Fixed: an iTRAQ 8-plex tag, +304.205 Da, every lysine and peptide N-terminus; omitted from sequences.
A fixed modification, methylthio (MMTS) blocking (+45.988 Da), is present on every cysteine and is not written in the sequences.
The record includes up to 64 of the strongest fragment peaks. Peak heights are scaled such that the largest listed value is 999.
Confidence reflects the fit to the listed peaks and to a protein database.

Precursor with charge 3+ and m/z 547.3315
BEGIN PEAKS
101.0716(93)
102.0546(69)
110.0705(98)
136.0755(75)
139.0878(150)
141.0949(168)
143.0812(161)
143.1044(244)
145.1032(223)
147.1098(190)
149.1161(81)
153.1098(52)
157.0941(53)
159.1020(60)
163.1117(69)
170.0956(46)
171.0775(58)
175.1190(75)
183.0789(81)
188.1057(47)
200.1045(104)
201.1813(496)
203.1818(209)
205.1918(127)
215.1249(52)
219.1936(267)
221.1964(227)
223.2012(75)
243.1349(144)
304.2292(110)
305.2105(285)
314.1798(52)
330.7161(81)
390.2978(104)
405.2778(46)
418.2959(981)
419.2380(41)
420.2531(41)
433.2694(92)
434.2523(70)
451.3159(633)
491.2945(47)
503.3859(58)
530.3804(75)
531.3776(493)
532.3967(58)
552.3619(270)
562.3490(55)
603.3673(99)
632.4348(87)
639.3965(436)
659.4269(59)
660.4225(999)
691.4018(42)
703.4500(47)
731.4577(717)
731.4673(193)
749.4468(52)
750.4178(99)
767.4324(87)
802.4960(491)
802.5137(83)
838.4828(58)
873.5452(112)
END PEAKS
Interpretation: LLEAAAQSTK, very strong, 99%
Monoisotopic mass: 1638.9766 Da
Error: -2.4 ppm
Share of listed intensity explained: 57%
Cleavages seen: 8 of 9
Source protein: Plectin (PLEC, Q15149)
Location: 4600-4609
Organism: Homo sapiens
Assignments:
- 101.0716: Imm-Q
- 102.0546: Imm-E
- 143.0812: int AA
- 200.1045: int AQ
- 243.1349: int LE
- 305.2105: tag ion
- 390.2978: a1
- 418.2959: b1
- 451.3159: y1
- 503.3859: a2
- 531.3776: b2
- 552.3619: y2
- 632.4348: a3
- 639.3965: y3
- 660.4225: b3
- 731.4577: b4
- 749.4468: y4-H2O
- 750.4178: y4-NH3
- 802.4960: b5
- 838.4828: y5

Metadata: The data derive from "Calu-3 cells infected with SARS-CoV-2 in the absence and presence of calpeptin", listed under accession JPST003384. The sample comes from Homo sapiens. The sample: strain: Calu-3; material: cells. The protease used was trypsin. Instrument | TripleTOF 5600.